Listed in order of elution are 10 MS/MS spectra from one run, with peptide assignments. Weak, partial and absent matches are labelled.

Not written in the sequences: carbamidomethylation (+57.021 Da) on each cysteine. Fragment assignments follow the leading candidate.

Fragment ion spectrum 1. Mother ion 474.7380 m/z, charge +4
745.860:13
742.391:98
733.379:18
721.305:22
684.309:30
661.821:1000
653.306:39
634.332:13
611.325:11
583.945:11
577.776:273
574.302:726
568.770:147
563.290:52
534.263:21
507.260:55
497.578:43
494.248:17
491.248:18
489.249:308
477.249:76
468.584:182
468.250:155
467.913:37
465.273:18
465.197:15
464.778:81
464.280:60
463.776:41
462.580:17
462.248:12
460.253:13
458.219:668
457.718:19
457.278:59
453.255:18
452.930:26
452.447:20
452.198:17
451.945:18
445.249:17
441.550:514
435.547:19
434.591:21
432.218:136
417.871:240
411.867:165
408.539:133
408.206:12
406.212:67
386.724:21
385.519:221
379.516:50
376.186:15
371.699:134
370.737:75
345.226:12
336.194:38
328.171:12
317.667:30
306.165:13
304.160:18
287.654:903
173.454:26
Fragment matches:
* 406.212 = y3
* 477.249 = y4
* 574.302 = y5
* 287.654 = y5(2+)
* 742.391 = y7
* 371.699 = y7(2+)
* 563.290 = y11(2+)
* 534.263 = b9(2+)
* 577.776 = b10(2+)
* 385.519 = b10(3+)
* 417.871 = b11(3+)
* 661.821 = b12(2+)
* 441.550 = b12(3+)
* 745.860 = b14(2+)
* 497.578 = b14(3+)
* 583.945 = b16(3+)
* 568.770 = b10-H2O(2+)
* 653.306 = b12-NH3(2+)
Putative IDs:
1) (carb)-HEARPHPQASPAPAMQK (0.45)
2) something else (0.55)

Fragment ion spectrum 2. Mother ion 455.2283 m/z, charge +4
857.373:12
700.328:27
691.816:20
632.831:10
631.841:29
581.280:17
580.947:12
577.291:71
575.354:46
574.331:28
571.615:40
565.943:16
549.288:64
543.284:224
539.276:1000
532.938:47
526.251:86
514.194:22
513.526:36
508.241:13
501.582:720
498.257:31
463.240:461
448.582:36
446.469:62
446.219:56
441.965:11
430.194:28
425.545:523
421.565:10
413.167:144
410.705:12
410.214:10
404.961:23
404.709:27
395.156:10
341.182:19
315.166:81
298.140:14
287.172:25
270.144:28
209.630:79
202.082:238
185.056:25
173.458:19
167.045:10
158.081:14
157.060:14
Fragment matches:
* 209.630 = y3(2+)
* 425.545 = y11(3+)
* 463.240 = y12(3+)
* 501.582 = y13(3+)
* 539.276 = y14(3+)
* 404.709 = y14(4+)
* 577.291 = y15(3+)
* 202.082 = b2
* 315.166 = b3
* 430.194 = b4
* 700.328 = b13(2+)
* 185.056 = b2-NH3
* 298.140 = b3-NH3
* 413.167 = b4-NH3
* 526.251 = b5-NH3
* 691.816 = b13-NH3(2+)
* 287.172 = a3
* 404.961 = y14(4+) isotope
Putative IDs:
1) SNIDIPRSNGTEDSRR as its M+1 isotope (0.90)

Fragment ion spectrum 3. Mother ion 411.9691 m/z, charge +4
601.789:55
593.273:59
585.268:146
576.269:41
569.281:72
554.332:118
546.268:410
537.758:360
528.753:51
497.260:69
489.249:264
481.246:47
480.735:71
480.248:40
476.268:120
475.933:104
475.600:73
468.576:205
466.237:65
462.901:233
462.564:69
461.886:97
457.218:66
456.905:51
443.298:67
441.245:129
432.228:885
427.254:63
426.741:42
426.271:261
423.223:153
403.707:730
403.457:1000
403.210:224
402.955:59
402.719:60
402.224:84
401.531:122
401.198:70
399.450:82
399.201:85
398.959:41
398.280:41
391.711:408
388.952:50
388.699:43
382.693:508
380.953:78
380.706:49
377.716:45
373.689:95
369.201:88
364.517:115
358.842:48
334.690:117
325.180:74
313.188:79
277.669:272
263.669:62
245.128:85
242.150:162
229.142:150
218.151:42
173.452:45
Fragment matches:
* 325.180 = y5(2+)
* 382.693 = y6(2+)
* 432.228 = y7(2+)
* 489.249 = y8(2+)
* 546.268 = y9(2+)
* 364.517 = y9(3+)
* 468.576 = y12(3+)
* 242.150 = b2
* 313.188 = b3
* 426.271 = b4
* 554.332 = b5
* 373.689 = y6-H2O(2+)
* 423.223 = y7-H2O(2+)
* 480.248 = y8-H2O(2+)
* 480.735 = y8-NH3(2+)
* 537.758 = y9-NH3(2+)
* 601.789 = y10-NH3(2+)
* 441.245 = QAIQ internal
Putative IDs:
1) LQAIQNNVN(deam)HHSLR (0.90)

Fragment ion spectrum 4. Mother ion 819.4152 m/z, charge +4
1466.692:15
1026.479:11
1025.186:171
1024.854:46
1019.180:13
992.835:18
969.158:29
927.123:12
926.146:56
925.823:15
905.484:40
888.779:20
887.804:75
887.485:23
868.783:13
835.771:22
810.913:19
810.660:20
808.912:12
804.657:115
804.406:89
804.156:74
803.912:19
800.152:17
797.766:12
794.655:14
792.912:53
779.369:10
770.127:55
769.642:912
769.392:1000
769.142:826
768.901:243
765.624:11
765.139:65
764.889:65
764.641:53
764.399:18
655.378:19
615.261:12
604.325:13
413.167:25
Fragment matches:
* 655.378 = y7
* 792.912 = y16(2+)
* 905.484 = y18(2+)
* 925.823 = y28(3+)
* 1024.854 = y31(3+)
* 615.261 = b6
Putative IDs:
1) TTPAEN(deam)GVNHTASLAPKPPSQAPHSQPAPGSVK (0.55)
2) something else (0.45)

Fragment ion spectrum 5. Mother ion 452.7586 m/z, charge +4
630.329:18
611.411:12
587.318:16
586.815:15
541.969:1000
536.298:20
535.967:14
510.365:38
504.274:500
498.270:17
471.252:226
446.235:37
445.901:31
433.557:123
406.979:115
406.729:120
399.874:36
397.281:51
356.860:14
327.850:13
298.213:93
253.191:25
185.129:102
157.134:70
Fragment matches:
* 327.850 = y9(3+)
* 356.860 = y10(3+)
* 399.874 = y11(3+)
* 433.557 = y12(3+)
* 471.252 = y13(3+)
* 504.274 = y14(3+)
* 541.969 = y15(3+)
* 406.729 = y15(4+)
* 185.129 = b2
* 298.213 = b3
* 397.281 = b4
* 510.365 = b5
* 611.411 = b6
* 157.134 = a2
* 406.979 = y15(4+) isotope
Putative IDs:
1) ALIVLTESGRSAHQVAR (0.90)

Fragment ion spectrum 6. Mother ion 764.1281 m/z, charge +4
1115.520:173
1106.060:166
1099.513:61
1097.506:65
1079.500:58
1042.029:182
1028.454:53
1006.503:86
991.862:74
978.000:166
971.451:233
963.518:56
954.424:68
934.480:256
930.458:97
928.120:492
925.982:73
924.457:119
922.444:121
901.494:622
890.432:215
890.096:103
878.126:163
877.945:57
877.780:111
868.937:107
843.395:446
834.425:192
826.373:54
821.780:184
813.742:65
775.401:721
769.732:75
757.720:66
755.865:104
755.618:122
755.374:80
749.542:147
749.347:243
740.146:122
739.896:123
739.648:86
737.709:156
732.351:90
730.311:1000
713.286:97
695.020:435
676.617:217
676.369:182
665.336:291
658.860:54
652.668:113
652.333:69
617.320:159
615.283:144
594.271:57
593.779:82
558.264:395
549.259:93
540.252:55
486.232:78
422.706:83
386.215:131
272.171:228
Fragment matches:
* 272.171 = y2
* 386.215 = y3
* 615.283 = y5
* 730.311 = y6
* 843.395 = y7
* 971.451 = y8
* 486.232 = y8(2+)
* 1099.513 = y10
* 593.779 = y11(2+)
* 834.425 = b14(2+)
* 877.945 = b15(2+)
* 934.480 = b16(2+)
* 978.000 = b17(2+)
* 652.333 = b17(3+)
* 1006.503 = b18(2+)
* 1042.029 = b19(2+)
* 695.020 = b19(3+)
* 1106.060 = b20(2+)
* 737.709 = b20(3+)
* 775.401 = b21(3+)
* 813.742 = b22(3+)
* 890.096 = b24(3+)
* 928.120 = b25(3+)
* 713.286 = y6-NH3
* 826.373 = y7-NH3
* 954.424 = y8-NH3
* 540.252 = b5-NH3
* 924.457 = b8-NH3
* 868.937 = b15-H2O(2+)
* 925.982 = b16-NH3(2+)
* 652.668 = b17(3+) isotope
* 890.432 = b24(3+) isotope
Putative IDs:
1) HQPPPIRN(deam)LHQSNFSLSGAQIDDNNPR (0.35)
2) HQPPPIRNLHQSN(deam)FSLSGAQIDDNNPR (0.35)
3) HQ(deam)PPPIRNLHQSNFSLSGAQIDDNNPR (0.10)
4) HQPPPIRNLHQ(deam)SNFSLSGAQIDDNNPR (0.05)
Localization is not certain.

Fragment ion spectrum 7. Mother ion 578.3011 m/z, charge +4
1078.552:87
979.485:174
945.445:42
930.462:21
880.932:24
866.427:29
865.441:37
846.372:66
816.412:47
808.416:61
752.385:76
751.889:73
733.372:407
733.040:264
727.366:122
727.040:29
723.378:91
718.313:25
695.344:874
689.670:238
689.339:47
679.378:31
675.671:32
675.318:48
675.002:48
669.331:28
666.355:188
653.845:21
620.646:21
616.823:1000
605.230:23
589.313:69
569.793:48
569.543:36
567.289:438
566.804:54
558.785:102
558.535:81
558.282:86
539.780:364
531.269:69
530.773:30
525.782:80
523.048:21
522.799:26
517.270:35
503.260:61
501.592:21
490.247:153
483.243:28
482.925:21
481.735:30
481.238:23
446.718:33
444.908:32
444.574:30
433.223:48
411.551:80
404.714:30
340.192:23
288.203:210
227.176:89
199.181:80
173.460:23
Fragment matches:
* 288.203 = y2
* 446.718 = y6(2+)
* 503.260 = y7(2+)
* 567.289 = y8(2+)
* 616.823 = y9(2+)
* 411.551 = y9(3+)
* 666.355 = y10(2+)
* 444.574 = y10(3+)
* 723.378 = y11(2+)
* 751.889 = y12(2+)
* 501.592 = y12(3+)
* 816.412 = y13(2+)
* 880.932 = y14(2+)
* 930.462 = y15(2+)
* 620.646 = y15(3+)
* 695.344 = y17(3+)
* 733.040 = y18(3+)
* 227.176 = b2
* 679.378 = b6
* 340.192 = b6(2+)
* 808.416 = b7
* 404.714 = b7(2+)
* 865.441 = b8
* 433.223 = b8(2+)
* 979.485 = b9
* 490.247 = b9(2+)
* 1078.552 = b10
* 539.780 = b10(2+)
* 589.313 = b11(2+)
* 675.002 = b17(3+)
* 558.282 = y8-H2O(2+)
* 481.238 = b9-H2O(2+)
* 481.735 = b9-NH3(2+)
* 530.773 = b10-H2O(2+)
* 531.269 = b10-NH3(2+)
* 199.181 = a2
* 605.230 = DRW(diox)D internal
* 444.908 = y10(3+) isotope
* 558.785 = y8-H2O(2+) isotope
* 733.372 = y18(3+) isotope
* 752.385 = y12(2+) isotope
Putative IDs:
1) ILSHVEEGNVVQLDRW(diox)DLR (0.80)
2) something else (0.20)

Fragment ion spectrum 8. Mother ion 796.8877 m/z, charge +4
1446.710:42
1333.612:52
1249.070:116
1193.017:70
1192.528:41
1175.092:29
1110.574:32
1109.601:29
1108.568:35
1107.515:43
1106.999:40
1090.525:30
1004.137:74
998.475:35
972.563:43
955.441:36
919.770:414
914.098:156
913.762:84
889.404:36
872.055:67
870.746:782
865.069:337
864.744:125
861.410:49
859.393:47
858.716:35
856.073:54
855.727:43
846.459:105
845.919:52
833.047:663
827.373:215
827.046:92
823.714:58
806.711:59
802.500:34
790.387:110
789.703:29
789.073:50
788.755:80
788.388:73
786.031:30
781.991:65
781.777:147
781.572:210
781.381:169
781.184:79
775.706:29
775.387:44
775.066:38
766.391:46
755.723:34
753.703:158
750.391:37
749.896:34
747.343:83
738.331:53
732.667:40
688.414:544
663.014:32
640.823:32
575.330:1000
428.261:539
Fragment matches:
* 428.261 = y4
* 575.330 = y5
* 688.414 = y6
* 972.563 = y9
* 955.441 = b17(2+)
* 1106.999 = b20(2+)
* 738.331 = b20(3+)
* 1192.528 = b22(2+)
* 1249.070 = b23(2+)
* 833.047 = b23(3+)
* 870.746 = b24(3+)
* 919.770 = b25(3+)
* 1004.137 = b28(3+)
* 998.475 = y19-NH3(2+)
Putative IDs:
1) MVRQPSRESTDGSIN(deam)SYSSEGNLIFPGVR (0.75)
2) MVRQ(deam)PSRESTDGSINSYSSEGNLIFPGVR (0.10)
3) something else (0.15)
Localization is not certain.

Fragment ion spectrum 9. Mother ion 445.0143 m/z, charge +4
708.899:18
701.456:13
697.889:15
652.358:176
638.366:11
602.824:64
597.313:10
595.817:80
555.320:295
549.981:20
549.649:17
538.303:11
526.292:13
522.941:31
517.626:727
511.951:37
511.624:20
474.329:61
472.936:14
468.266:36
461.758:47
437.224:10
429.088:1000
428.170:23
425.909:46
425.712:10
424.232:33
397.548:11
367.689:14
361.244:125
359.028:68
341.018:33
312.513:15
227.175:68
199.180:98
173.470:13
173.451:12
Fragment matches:
* 361.244 = y3
* 474.329 = y4
* 701.456 = y6
* 697.889 = y12(2+)
* 517.626 = y14(3+)
* 227.175 = b2
* 595.817 = b11(2+)
* 397.548 = b11(3+)
* 652.358 = b12(2+)
* 708.899 = b13(2+)
* 472.936 = b13(3+)
* 199.180 = a2
Putative IDs:
1) ILGVGDRHLDNLLLTK (0.90)

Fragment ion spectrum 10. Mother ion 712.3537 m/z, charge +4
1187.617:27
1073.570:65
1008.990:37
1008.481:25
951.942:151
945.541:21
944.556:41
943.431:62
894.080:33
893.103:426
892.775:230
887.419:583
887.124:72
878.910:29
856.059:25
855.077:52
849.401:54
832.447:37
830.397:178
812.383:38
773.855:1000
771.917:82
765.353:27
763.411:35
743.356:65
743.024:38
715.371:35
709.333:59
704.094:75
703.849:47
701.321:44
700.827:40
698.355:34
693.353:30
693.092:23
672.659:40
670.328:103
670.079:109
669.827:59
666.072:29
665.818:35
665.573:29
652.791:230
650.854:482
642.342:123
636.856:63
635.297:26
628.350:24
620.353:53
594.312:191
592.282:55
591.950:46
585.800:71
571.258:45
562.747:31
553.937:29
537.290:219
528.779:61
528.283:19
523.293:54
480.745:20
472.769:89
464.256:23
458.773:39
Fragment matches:
* 571.258 = y8(2+)
* 652.791 = y9(2+)
* 709.333 = y10(2+)
* 773.855 = y11(2+)
* 830.397 = y12(2+)
* 553.937 = y12(3+)
* 887.419 = y13(2+)
* 591.950 = y13(3+)
* 951.942 = y14(2+)
* 1008.481 = y15(2+)
* 672.659 = y15(3+)
* 743.024 = y17(3+)
* 812.383 = y19(3+)
* 855.077 = y20(3+)
* 892.775 = y21(3+)
* 669.827 = y21(4+)
* 620.353 = b6
* 472.769 = b9(2+)
* 1073.570 = b10
* 537.290 = b10(2+)
* 1187.617 = b11
* 594.312 = b11(2+)
* 650.854 = b12(2+)
* 715.371 = b13(2+)
* 771.917 = b14(2+)
* 562.747 = y8-NH3(2+)
* 700.827 = y10-NH3(2+)
* 878.910 = y13-NH3(2+)
* 943.431 = y14-NH3(2+)
* 464.256 = b9-NH3(2+)
* 528.283 = b10-H2O(2+)
* 528.779 = b10-NH3(2+)
* 585.800 = b11-NH3(2+)
* 642.342 = b12-NH3(2+)
* 763.411 = b14-NH3(2+)
* 592.282 = y13(3+) isotope
* 670.079 = y21(4+) isotope
* 670.328 = y21(4+) 2nd isotope
* 743.356 = y17(3+) isotope
* 893.103 = y21(3+) isotope
* 1008.990 = y15(2+) isotope
Putative IDs:
1) GIIQHAPNLENIELYW(diox)NSYNNRR (0.80)
2) something else (0.20)

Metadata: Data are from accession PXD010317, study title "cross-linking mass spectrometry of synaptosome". The sample under study is from Mus musculus. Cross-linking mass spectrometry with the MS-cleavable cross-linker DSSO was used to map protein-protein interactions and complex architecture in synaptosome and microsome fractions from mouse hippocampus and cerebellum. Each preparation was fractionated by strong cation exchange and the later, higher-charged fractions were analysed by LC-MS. Sample details: run type: fraction series; strain: C57BL/6; material: hippocampus; extract: synaptosome fraction; treatment: DSSO cross-linking; fraction: SCX fraction 19. The enzyme used for digestion was trypsin. Spectra were acquired by CID fragmentation; the instrument was LTQ Orbitrap Elite.